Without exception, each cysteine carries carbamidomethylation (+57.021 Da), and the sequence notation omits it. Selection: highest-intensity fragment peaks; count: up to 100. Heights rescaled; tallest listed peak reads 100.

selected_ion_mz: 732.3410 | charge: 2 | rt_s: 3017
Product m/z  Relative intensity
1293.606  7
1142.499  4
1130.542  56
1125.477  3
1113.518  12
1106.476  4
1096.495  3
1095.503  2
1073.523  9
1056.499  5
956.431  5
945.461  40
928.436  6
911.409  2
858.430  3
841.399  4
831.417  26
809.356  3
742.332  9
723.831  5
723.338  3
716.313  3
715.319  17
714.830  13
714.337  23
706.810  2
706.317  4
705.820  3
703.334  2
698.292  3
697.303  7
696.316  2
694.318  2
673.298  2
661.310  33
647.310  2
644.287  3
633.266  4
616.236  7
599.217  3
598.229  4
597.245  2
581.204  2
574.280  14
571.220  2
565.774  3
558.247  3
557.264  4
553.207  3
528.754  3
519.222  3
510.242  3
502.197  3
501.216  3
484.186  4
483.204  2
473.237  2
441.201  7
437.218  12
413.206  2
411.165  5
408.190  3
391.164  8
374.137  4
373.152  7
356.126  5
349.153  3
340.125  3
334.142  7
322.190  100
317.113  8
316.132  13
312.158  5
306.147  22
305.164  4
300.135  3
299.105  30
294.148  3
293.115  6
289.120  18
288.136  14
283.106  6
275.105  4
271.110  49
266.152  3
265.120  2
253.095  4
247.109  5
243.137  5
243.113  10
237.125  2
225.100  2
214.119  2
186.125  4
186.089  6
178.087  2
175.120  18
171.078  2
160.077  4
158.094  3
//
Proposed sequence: [+42.0106]-QYGQNVASHDFR - weak, 40%
Ions assigned:
mz,ion
322.190,y2
1130.542,y10
945.461,y8
661.310,y5
831.417,y7
714.337,y6-H2O
306.147,a2
175.120,y1
715.319,y6-NH3
574.280,y4
316.132,b2-H2O
1113.518,y10-NH3
437.218,y3
243.113,QN internal
1073.523,y9
317.113,b2-NH3
391.164,b3
1293.606,y11
616.236,b5-NH3
334.142,b2
373.152,b3-H2O
186.089,GQ internal
928.436,y8-NH3
723.831,p-NH3^2
411.165,ASHD internal
1056.499,y9-NH3
186.125,NV-CO internal
253.095,HD internal
305.164,y2-NH3
374.137,b3-NH3
1142.499,b10
633.266,b5
557.264,y10-NH3^2
1125.477,b10-NH3
502.197,b4-NH3
528.754,y9-NH3^2
158.094,y1-NH3
349.153,YGQ internal
723.338,p-H2O^2
519.222,b4
644.287,y5-NH3
565.774,y10^2
300.135,GQN internal
501.216,b4-H2O
225.100,SH internal
214.119,NV internal
171.078,b1
647.310,y11^2
473.237,y8^2

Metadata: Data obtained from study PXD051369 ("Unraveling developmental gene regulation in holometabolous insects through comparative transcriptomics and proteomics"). The sample was sourced from Bombyx mori. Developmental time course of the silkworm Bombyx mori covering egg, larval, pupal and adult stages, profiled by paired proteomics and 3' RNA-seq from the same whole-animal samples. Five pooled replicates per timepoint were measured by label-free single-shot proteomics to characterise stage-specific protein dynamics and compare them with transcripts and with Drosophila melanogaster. Sample details: material: whole animal; time: egg, freshly laid (white); stage: egg. Protease for the digest: trypsin. Spectra from Orbitrap Exploris 480, fragmentation method HCD.